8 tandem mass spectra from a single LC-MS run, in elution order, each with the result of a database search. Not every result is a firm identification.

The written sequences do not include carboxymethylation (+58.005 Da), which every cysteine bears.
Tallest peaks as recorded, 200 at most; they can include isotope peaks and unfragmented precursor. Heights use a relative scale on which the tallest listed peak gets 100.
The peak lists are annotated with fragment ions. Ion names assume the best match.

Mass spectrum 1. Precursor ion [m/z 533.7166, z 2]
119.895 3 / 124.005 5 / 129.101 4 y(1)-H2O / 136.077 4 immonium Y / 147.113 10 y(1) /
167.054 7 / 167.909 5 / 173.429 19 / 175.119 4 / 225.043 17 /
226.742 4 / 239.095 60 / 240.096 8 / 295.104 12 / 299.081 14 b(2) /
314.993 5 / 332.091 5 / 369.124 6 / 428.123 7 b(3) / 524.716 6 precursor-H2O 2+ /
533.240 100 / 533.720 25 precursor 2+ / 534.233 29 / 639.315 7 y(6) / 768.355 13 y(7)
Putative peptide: CHEGGQSYK, good
Neutral mass: 1065.419 Da

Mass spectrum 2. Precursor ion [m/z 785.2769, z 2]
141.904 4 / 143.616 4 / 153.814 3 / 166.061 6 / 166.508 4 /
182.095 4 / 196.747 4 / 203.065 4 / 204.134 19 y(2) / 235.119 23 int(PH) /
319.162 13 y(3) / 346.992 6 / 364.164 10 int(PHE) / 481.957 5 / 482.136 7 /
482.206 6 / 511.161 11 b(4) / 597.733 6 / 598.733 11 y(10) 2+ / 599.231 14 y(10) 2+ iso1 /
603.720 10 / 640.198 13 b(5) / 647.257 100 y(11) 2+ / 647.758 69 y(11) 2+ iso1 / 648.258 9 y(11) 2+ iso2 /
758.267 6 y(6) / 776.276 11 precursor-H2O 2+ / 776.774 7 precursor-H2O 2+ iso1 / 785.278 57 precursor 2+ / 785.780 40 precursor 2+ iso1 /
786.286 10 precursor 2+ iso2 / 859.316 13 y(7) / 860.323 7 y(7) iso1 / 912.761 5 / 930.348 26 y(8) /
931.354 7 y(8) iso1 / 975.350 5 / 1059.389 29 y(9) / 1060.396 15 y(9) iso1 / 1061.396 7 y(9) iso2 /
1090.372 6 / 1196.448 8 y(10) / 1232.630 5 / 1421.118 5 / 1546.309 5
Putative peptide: CDPHEATCYDDGK, firm
Neutral mass: 1568.539 Da

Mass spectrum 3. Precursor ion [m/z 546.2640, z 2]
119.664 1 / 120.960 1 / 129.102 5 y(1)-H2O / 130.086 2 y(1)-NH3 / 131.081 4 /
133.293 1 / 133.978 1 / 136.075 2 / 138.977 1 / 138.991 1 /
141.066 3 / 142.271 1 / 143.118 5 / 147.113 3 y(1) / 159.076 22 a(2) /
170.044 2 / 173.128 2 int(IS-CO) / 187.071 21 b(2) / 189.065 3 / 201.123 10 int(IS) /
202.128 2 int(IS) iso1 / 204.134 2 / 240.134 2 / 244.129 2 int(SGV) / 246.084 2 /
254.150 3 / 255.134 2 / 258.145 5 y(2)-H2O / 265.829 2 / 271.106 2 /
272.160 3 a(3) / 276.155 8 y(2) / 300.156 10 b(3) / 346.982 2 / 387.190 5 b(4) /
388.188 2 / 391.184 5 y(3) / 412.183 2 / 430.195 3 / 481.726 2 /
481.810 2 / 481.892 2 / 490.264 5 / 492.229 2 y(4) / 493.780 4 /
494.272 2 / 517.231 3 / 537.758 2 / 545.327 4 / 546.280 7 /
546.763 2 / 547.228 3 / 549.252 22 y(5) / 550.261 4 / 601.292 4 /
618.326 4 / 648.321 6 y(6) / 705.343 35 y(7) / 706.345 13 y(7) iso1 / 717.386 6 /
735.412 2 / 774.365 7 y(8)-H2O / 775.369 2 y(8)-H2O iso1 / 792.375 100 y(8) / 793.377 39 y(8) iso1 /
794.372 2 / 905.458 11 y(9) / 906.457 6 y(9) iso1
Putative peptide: DAISGVGTDEK, firm
Neutral mass: 1090.513 Da

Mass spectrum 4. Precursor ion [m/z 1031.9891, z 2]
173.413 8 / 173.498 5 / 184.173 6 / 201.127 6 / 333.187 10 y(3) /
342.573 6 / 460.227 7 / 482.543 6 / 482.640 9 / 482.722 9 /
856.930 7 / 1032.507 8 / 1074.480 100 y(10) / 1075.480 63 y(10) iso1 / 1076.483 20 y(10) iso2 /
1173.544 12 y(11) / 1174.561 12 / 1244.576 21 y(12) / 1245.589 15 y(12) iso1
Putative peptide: LSGISM(ox)DVAVPENTGQDSAR, good
Neutral mass: 2061.964 Da

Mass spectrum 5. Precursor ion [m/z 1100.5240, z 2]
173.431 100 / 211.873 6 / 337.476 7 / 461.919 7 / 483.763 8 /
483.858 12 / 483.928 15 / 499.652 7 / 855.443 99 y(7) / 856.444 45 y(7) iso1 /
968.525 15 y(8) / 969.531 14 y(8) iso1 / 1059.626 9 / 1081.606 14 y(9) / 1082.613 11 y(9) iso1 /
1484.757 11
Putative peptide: NTNDANSCQIIIPQNQVNR, tentative
Neutral mass: 2199.033 Da

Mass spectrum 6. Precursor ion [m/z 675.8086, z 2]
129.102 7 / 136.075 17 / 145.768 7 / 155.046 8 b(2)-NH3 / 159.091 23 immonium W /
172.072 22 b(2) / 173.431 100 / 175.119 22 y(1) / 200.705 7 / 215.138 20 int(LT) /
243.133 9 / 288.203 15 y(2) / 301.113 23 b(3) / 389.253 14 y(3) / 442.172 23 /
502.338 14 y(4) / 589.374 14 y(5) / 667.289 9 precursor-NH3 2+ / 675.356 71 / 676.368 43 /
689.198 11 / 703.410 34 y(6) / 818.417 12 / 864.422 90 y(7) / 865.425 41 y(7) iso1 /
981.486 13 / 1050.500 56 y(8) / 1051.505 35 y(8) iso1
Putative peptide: GNEWCNSLTIR, firm
Neutral mass: 1349.603 Da

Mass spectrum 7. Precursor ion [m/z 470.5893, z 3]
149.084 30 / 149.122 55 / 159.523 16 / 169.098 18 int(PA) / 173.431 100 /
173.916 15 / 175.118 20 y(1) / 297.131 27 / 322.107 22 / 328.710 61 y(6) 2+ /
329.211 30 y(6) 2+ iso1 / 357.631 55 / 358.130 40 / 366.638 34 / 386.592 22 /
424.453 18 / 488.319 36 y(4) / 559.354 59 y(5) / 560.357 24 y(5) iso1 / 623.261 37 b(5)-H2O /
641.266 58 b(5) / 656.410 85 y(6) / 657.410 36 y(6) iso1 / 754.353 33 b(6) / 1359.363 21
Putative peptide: HTWSELPALLSR, good
Neutral mass: 1408.746 Da

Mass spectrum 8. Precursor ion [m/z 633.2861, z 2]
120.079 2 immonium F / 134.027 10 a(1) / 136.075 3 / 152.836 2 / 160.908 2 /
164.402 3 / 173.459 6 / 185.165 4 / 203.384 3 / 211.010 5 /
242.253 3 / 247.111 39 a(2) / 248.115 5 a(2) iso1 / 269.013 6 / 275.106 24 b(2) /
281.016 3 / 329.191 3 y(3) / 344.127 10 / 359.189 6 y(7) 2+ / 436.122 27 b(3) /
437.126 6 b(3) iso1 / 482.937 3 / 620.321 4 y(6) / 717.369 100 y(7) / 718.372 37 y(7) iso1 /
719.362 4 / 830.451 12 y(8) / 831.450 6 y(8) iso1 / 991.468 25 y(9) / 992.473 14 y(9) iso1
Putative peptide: CLCLPGFSGPR, firm
Neutral mass: 1264.558 Da

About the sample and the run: Organism of origin: Mus musculus. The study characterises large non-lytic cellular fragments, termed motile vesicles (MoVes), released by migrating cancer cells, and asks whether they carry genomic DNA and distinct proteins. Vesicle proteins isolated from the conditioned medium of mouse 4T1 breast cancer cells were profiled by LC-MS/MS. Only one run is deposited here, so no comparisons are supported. The protein sample was treated with trypsin for digestion. Spectrometer: Orbitrap Fusion.